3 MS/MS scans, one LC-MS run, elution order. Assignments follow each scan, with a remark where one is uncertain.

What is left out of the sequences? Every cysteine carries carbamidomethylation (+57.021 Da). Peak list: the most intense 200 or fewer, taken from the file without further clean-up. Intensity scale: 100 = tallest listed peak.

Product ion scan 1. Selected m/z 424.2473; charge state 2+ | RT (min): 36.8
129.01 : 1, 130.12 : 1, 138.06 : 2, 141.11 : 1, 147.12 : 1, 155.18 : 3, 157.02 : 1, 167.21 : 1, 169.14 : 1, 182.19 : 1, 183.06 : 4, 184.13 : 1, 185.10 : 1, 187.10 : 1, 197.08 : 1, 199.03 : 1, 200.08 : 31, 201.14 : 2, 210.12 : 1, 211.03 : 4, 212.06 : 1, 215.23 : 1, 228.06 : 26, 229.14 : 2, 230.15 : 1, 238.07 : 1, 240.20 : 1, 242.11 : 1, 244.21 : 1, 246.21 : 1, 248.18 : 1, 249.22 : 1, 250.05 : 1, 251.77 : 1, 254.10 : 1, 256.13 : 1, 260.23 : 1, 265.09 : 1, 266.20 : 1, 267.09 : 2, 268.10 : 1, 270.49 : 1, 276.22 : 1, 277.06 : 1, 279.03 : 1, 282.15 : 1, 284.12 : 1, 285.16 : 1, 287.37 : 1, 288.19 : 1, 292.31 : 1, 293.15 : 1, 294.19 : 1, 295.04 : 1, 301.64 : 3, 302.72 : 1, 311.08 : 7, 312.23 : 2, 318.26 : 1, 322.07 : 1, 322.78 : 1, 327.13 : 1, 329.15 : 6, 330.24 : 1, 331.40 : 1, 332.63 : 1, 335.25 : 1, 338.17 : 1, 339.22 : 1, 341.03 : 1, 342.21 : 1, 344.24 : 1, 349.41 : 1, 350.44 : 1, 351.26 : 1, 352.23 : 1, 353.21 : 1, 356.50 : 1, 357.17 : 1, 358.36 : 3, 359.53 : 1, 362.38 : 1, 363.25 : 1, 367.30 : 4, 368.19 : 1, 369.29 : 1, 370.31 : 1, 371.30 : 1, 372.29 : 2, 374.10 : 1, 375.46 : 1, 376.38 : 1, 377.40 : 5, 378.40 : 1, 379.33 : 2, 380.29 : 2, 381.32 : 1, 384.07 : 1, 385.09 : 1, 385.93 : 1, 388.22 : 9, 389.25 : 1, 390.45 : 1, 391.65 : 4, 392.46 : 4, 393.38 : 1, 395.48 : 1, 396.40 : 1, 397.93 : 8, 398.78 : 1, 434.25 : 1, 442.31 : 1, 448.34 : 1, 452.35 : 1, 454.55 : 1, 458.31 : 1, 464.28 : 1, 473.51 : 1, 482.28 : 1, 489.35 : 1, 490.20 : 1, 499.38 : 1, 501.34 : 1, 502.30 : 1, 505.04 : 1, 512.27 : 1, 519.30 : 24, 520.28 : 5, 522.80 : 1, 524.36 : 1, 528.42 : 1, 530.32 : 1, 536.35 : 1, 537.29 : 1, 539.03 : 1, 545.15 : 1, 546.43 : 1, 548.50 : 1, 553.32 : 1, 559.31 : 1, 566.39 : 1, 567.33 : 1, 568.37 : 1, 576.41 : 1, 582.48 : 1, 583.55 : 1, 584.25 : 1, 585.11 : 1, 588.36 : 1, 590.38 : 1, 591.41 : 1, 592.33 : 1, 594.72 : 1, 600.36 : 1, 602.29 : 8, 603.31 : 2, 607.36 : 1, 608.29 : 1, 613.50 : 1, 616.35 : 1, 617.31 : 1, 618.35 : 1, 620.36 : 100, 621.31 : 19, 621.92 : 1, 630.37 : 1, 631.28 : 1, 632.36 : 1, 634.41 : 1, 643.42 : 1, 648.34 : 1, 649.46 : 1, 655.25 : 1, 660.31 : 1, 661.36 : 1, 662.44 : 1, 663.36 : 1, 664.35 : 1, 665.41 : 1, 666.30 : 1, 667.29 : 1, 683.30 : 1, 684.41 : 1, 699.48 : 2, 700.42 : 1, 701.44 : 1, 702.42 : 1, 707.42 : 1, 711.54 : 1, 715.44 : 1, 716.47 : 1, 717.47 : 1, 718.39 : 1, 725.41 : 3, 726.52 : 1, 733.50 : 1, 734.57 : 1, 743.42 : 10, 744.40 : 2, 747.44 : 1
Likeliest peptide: NLTLGTTK
Probability correct: 0.85
Runners-up: none
Error: -1.2 ppm
Neutral mass: 846.480 Da
Ion assignments:
200.08 → a(2)
211.03 → b(2)-NH3
228.06 → b(2)
311.08 → b(3)-H2O
329.15 → b(3)
367.30 → y(7)^2+
388.22 → y(4)-H2O
389.25 → y(4)-H2O 13C
519.30 → y(5)
520.28 → y(5) 13C
602.29 → y(6)-H2O
620.36 → y(6)
621.31 → y(6) 13C

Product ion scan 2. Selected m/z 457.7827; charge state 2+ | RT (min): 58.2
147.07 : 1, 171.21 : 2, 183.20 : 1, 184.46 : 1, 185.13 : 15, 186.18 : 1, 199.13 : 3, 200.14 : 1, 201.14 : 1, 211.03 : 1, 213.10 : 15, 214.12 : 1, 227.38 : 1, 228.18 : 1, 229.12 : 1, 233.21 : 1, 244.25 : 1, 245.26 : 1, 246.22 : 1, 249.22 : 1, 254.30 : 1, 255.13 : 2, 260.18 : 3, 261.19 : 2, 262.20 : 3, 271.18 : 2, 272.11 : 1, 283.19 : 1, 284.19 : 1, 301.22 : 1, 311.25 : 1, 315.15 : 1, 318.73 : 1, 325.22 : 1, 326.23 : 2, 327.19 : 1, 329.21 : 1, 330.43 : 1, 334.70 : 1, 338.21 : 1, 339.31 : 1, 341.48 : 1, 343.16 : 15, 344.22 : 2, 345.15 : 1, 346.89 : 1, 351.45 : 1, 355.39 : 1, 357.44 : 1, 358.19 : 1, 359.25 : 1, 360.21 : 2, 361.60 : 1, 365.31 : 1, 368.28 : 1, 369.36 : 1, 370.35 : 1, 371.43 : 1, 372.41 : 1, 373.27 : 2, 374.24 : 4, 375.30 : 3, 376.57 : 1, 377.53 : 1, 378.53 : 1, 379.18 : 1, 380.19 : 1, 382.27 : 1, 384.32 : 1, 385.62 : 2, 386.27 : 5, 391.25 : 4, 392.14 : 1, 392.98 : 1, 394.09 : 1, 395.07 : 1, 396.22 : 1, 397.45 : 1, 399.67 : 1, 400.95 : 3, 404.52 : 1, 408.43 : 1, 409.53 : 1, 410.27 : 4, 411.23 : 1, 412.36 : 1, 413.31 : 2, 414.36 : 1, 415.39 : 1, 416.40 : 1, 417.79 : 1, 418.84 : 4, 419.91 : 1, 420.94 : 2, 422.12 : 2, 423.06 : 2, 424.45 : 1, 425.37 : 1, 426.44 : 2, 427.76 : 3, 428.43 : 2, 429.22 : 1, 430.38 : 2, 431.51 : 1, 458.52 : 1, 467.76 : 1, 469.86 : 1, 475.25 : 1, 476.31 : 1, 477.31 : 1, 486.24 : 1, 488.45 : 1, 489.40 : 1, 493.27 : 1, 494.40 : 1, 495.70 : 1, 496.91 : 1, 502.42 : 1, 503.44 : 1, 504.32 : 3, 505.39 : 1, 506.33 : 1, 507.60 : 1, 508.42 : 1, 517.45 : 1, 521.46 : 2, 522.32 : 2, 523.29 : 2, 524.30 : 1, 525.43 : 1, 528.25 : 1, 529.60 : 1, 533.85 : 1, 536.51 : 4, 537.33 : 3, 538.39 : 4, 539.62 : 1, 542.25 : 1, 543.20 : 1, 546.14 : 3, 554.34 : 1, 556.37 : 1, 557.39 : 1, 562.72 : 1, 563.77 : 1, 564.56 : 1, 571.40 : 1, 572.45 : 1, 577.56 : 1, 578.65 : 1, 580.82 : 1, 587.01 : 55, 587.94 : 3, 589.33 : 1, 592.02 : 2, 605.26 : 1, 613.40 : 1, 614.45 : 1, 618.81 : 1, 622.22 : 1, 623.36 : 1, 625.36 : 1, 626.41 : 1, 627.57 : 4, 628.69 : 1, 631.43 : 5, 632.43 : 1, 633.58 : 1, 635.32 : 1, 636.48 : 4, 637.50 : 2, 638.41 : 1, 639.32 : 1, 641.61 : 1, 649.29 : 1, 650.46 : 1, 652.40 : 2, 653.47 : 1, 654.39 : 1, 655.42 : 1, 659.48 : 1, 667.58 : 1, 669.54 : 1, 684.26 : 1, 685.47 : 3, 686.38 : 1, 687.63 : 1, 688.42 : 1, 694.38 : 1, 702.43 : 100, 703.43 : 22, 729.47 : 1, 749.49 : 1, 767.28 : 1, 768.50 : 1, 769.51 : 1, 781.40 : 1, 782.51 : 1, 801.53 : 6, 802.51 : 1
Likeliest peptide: IVAEEILK
Probability correct: 0.95
Runners-up: none
Error: +2.6 ppm
Neutral mass: 913.551 Da
Ion assignments:
185.13 → a(2)
213.10 → b(2)
260.18 → y(2)
343.16 → y(6)-H2O^2+ or y(6)-NH3^2+
631.43 → y(5)
632.43 → y(5) 13C
685.47 → y(6)-NH3
686.38 → y(6)-NH3 13C
702.43 → y(6)
703.43 → y(6) 13C
801.53 → y(7)
802.51 → y(7) 13C

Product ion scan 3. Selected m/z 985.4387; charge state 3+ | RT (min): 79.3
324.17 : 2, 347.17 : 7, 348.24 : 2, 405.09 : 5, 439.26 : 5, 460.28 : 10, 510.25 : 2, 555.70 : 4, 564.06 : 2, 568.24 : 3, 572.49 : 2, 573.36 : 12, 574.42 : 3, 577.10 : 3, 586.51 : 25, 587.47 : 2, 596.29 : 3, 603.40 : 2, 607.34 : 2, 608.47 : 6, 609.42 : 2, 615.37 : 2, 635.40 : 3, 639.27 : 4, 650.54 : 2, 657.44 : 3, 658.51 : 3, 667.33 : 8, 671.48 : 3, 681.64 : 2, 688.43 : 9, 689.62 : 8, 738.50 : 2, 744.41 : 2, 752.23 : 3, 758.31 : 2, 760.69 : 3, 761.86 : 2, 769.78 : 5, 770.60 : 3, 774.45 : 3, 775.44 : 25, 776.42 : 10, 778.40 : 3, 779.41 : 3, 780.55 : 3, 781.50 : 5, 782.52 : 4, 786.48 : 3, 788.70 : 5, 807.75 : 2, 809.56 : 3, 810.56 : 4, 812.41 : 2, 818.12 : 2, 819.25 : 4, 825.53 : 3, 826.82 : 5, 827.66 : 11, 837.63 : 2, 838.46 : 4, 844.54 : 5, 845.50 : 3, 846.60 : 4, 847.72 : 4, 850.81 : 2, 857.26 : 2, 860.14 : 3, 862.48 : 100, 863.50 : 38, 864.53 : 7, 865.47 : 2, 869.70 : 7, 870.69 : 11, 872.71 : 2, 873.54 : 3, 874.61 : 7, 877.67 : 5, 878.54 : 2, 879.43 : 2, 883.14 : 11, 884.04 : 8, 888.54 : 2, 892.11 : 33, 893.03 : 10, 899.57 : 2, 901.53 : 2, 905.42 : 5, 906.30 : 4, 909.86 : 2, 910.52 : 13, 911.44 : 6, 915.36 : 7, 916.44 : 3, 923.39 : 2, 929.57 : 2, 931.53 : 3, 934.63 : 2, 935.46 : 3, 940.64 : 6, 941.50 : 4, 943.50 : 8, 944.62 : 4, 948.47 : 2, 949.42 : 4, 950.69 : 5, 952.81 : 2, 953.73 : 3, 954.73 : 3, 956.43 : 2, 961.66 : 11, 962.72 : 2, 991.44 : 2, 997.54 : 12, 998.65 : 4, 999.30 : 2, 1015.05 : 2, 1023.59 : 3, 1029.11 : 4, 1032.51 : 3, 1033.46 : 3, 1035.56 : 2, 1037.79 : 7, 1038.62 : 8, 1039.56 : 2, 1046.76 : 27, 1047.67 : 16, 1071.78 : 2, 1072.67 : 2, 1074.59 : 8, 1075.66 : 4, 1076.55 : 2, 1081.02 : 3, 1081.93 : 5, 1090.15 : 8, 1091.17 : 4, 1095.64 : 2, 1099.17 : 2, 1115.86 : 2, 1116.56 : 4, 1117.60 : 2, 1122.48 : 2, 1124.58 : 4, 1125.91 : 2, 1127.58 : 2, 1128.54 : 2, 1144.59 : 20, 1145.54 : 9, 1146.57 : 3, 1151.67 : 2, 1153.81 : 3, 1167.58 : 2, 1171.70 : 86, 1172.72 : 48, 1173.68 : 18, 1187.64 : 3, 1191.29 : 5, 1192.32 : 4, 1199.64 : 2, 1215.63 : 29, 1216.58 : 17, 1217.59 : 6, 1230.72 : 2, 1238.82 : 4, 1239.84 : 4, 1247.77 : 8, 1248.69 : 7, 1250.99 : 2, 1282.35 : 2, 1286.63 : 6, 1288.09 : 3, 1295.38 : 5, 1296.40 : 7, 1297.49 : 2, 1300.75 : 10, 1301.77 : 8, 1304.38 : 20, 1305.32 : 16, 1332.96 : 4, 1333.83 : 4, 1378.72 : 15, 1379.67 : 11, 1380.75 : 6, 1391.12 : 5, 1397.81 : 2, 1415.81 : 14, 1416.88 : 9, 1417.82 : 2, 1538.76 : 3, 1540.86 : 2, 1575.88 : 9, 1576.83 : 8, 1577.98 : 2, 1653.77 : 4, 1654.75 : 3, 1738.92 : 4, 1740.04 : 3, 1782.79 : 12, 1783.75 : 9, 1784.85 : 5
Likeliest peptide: no confident match
Neutral mass: 2953.294 Da

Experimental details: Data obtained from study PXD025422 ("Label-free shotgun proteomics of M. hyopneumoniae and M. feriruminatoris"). The study's record names Mesomycoplasma hyopneumoniae 232 and Mycoplasma feriruminatoris. Experimental condition: strain: 232; material: cells; medium: Hayflick medium without glucose with 0.5% sodium pyruvate; time: 48 h growth. Proteins were subjected to digestion with trypsin. Instrument: LTQ Orbitrap Velos, CID. Expect fragment mass errors of up to 0.5 m/z.